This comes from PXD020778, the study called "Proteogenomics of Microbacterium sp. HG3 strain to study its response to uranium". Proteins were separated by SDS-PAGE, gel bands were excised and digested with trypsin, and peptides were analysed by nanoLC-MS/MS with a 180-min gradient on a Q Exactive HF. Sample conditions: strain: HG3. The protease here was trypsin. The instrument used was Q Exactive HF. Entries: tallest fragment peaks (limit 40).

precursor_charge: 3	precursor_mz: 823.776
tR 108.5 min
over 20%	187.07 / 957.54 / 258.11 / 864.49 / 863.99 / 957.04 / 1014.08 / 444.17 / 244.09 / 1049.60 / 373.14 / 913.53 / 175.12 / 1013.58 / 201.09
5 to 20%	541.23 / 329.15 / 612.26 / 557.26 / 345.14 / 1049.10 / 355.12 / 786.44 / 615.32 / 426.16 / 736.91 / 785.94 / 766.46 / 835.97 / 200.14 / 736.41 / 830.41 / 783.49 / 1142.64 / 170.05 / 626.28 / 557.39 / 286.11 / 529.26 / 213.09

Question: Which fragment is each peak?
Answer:
y1 175.12
y4 557.39
y6 783.49
y13++ 736.41
y14++ 785.94
y16++ 863.99
y17++ 913.53
y18++ 957.04
y19++ 1013.58
y20++ 1049.10
b2 187.07
b3 244.09
b4 373.14
b5 444.17
b6 557.26
y6-NH3 766.46
b7-H2O 626.28
a4 345.14
a6 529.26
internal-EA 201.09
internal-AGE 258.11
internal-AGEA 329.15
y13++ isotope 736.91
y14++ isotope 786.44
y16++ isotope 864.49
y18++ isotope 957.54
y19++ isotope 1014.08

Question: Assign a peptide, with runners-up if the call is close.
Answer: DAGEALSVGVVGNAAEVFPELLRR - 99%

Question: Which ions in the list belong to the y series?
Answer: y1, y4, y6, y13, y14, y16, y17, y18, y19 and y20.

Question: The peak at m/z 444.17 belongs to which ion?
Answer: The m/z 444.17 peak is b5, meaning the first 5 residues (DAGEA), charge 1+.